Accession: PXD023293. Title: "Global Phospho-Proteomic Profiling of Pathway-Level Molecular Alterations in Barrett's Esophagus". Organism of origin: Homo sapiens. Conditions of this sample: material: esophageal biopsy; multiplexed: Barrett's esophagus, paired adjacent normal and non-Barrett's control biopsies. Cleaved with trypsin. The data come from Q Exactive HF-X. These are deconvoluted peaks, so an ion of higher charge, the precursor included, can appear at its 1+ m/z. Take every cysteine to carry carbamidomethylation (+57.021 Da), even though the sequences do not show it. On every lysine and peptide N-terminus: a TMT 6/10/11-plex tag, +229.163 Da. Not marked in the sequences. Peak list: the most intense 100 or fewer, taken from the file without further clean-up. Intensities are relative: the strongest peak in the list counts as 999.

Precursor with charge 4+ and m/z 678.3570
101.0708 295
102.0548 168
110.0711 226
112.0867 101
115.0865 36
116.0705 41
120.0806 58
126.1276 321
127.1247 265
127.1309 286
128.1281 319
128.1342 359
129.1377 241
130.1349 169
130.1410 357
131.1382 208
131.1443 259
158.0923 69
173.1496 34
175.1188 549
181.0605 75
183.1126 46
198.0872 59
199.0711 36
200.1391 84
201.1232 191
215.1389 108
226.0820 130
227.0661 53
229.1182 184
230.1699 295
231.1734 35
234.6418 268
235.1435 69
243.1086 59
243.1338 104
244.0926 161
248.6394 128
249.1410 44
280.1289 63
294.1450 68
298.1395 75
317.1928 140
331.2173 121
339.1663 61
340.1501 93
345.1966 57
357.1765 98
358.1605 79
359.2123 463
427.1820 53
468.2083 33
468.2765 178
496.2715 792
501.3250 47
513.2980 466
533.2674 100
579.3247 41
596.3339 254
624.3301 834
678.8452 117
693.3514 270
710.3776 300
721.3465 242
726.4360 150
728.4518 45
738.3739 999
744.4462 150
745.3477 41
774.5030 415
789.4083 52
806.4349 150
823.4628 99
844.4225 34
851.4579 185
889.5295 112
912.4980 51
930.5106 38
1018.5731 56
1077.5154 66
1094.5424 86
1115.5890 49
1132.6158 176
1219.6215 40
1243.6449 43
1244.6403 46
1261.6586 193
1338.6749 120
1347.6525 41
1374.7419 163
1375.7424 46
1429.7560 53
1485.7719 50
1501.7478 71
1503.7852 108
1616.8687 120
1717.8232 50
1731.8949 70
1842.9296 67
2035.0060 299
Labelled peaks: y1+ (175.1188), y3++ (331.2173), y4+ (774.5030), y5+ (889.5295), y6+ (1018.5731), y7+ (1132.6158), y8+ (1261.6586), y9+ (1374.7419), y10+ (1503.7852), y11+ (1616.8687), y12+ (1731.8949), b1+ (359.2123), b2+ (496.2715), b2++ (248.6394), b3+ (624.3301), b4+ (738.3739), b5+ (851.4579), b7+ (1094.5424), y1-NH3+ (158.0923), y7-NH3+ (1115.5890), y8-H2O+ (1243.6449), y8-NH3+ (1244.6403), y10-H2O+ (1485.7719), y13-NH3+ (1842.9296), b4-NH3+ (721.3465), b7-NH3+ (1077.5154), a2+ (468.2765), a3+ (596.3339), a4+ (710.3776), a5+ (823.4628), int DL-CO (201.1232), int LE-CO (215.1389), int DL (229.1182), int QN (243.1086), int LE (243.1338), int QD (244.0926), int DLE-H2O (340.1501), int IQD (357.1765), int DLE (358.1605), immonium Q (101.0708), immonium E (102.0548), immonium H (110.0711), immonium R-NH3 (112.0867), whole tag (230.1699), reporter ion (126.1276), reporter ion (127.1247), reporter ion (127.1309), reporter ion (128.1281), reporter ion (128.1342), reporter ion (129.1377), reporter ion (130.1349), reporter ion (130.1410), reporter ion (131.1382), reporter ion (131.1443), whole tag isotope (231.1734), b2++ isotope (249.1410), y9+ isotope (1375.7424)
Ranking:
1. EHQNIQDLEIENEDLKER (confident)
Mods: only the fixed ones; Chemical formula: C109[13C]8H190N30[15N]2O41; Theoretical neutral mass: 2709.3975 Da; Error: +0.5 ppm; Intensity explained: 75%; Bond coverage: 16 of 17; Source protein: Uveal autoantigen with coiled-coil domains and ankyrin repeats (UACA, Q9BZF9); Protein positions: 292-309; Observed mass: 2709.399 Da; Order taken from the database: K16-E17